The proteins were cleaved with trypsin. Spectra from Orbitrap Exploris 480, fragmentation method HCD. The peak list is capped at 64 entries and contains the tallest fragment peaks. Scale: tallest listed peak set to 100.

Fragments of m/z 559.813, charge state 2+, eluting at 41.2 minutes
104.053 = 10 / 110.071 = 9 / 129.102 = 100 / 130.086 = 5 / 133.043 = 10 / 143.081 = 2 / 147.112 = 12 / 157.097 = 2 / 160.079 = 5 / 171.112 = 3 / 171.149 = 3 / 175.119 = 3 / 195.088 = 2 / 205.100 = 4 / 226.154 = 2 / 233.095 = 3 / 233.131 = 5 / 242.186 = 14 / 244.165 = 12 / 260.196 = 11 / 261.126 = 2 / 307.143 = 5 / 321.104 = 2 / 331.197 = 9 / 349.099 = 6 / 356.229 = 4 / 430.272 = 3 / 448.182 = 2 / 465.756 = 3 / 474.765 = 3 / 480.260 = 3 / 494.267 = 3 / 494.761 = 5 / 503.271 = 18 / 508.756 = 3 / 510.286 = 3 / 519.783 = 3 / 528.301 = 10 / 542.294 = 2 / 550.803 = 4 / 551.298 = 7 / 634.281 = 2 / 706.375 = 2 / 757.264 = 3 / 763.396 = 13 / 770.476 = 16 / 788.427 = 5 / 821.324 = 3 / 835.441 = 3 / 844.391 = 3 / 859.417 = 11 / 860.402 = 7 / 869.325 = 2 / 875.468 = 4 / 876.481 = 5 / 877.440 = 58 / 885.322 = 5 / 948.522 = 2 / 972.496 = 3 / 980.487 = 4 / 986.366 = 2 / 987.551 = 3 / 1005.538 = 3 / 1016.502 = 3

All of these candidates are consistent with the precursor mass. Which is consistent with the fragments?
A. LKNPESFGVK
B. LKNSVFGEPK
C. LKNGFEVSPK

Candidate C.

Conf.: 99%
Peak labels: y1 at 147.112; y2 at 244.165; y3 at 331.197; y6 at 706.375; y7 at 763.396; y8 at 877.440; y9 at 1005.538; y9++ at 503.271; b2 at 242.186; b3 at 356.229; b7 at 788.427; b8 at 875.468; y1-H2O at 129.102; y1-NH3 at 130.086; y2-H2O at 226.154; y9-H2O++ at 494.267; y9-NH3++ at 494.761; precursor-H2O++ at 550.803; precursor-NH3++ at 551.298; NGFE internal at 448.182